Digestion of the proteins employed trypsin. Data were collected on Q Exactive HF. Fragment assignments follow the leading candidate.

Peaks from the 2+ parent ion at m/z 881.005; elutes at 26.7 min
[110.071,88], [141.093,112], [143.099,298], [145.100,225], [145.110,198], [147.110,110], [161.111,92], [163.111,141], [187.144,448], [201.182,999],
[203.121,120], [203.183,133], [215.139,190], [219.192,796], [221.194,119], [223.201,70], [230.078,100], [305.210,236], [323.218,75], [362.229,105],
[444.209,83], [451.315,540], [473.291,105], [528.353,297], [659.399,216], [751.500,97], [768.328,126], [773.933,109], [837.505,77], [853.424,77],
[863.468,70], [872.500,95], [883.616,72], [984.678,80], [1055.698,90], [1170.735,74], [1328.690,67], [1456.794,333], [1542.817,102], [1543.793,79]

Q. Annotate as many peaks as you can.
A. {"451.315": "y1", "883.616": "y2", "984.678": "y3", "1055.698": "y4", "1170.735": "y5", "659.399": "y6 2+", "773.933": "y8 2+", "215.139": "b2", "444.209": "b4", "187.144": "a2", "872.500": "precursor-NH3 2+", "305.210": "tag ion"}

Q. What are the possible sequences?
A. TLNDFDATK[+304.2054]K[+304.2054] - almost certain, 99%

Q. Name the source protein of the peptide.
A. Putative myosin heavy chain, muscle-like (C7M84_008710, A0A3R7P1J2), residues 32 to 41.

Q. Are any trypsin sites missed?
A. 1 missed: after K9.